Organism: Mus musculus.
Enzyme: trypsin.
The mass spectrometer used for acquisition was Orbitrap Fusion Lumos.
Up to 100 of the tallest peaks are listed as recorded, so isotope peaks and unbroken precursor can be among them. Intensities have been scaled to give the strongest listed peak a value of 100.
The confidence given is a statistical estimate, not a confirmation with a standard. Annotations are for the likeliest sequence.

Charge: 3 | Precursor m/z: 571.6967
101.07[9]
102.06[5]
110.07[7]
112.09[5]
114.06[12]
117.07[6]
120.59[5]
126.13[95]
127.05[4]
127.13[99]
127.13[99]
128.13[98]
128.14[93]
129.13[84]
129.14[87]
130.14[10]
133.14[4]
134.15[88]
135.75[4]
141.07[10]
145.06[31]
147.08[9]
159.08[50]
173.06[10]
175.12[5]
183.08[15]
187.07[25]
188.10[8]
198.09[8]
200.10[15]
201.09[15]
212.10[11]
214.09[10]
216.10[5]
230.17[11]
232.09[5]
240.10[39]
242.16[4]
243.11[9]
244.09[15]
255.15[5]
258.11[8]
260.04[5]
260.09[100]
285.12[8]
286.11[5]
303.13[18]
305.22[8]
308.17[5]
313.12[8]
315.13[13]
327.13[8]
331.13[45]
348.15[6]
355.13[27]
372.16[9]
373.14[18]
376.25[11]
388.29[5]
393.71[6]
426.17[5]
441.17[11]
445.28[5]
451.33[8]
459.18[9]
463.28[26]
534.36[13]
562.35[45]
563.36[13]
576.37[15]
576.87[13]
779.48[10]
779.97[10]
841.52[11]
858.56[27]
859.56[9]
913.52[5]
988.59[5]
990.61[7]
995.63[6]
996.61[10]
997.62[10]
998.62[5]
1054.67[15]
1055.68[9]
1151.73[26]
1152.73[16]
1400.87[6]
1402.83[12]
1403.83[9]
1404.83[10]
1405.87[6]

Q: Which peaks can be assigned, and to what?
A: 175.12 y1, 858.56 y5, 1054.67 y7, 1151.73 y8, 576.37 y8++, 376.25 b1, 463.28 b2, 562.35 b3, 255.15 y2-NH3, 841.52 y5-NH3, 445.28 b2-H2O, 534.36 a3, 112.09 imm R-NH3, 305.22 tag ion, 126.13 reporter, 127.13 reporter, 127.13 reporter, 128.13 reporter, 128.14 reporter, 129.13 reporter, 129.14 reporter, 130.14 reporter, 133.14 reporter, 134.15 reporter, 563.36 b3 M+1, 576.87 y8++ M+1, 859.56 y5 M+1, 1055.68 y7 M+1, 1152.73 y8 M+1

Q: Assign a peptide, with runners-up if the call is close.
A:
- (+304.21)-ASVPPVPGK(+304.21)PR	almost certain, 99%

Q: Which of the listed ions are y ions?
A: y1, y5, y7 and y8.

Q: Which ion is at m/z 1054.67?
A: m/z 1054.67: y7, the last 7 residues (PVPGKPR), charge 1+.